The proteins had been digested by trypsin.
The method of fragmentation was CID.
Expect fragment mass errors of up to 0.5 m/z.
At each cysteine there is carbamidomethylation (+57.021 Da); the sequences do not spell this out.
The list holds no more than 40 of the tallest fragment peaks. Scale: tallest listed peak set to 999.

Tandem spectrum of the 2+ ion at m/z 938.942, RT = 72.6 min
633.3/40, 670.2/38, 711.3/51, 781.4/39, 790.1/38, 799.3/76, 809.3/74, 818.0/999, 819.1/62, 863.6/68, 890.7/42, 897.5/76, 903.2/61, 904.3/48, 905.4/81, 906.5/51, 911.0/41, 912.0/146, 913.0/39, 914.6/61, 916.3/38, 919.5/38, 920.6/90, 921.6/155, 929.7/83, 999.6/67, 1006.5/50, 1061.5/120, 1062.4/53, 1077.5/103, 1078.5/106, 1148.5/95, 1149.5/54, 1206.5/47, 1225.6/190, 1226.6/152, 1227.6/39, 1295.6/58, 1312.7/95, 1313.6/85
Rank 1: ELPAGNFSPFFSDSYAK (90%)
Mods: none | Molecular formula: C88H121N19O27 | Monoisotopic mass: 1875.8679 Da | Share of listed intensity explained: 40% | Cleavages seen: 5 of 16 | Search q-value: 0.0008 | Observed mass: 1875.869 Da | Order taken from the database: E1-L2, P3-N6, P9-F11, S12-K17
Fragment annotation: 670.2 -> y6, 1061.5 -> y9, 1148.5 -> y10, 1295.6 -> y11, 818.0 -> y15²⁺, 711.3 -> b7-H2O, 929.7 -> p-H2O²⁺, 1062.4 -> y9 isotope, 1149.5 -> y10 isotope